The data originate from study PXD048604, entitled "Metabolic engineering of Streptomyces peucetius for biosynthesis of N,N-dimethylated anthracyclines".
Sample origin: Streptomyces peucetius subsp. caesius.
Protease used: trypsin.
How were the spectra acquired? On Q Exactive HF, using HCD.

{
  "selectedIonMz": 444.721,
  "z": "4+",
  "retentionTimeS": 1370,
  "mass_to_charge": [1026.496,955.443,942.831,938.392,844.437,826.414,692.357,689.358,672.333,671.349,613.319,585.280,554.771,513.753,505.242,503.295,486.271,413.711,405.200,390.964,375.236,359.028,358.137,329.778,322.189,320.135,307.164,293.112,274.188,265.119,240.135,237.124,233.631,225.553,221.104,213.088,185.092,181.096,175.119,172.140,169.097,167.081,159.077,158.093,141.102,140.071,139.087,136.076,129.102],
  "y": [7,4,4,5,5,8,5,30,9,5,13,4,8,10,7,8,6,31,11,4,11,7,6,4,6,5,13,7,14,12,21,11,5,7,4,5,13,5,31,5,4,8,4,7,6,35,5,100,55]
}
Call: ETYEKVAEHGEQTVR (0.99)
Molecular formula: C75H118N22O28; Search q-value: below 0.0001; Organism: Streptomyces peucetius; Neutral mass: 1774.855 Da; Order not fixed by the main ion series: E1-V6, A7-E8, G10-E11
Annotated peaks:
175.12: y1
274.19: y2
375.24: y3
503.30: y4
689.36: y6
826.41: y7
413.71: y7^2
1026.50: y9
513.75: y9^2
158.09: y1-NH3
486.27: y4-NH3
671.35: y6-H2O
672.33: y6-NH3
405.20: y7-NH3^2
505.24: y9-NH3^2
554.77: y10-NH3^2
213.09: b2-H2O
237.12: int. TY-CO
265.12: int. TY
293.11: int. YE
136.08: imm Y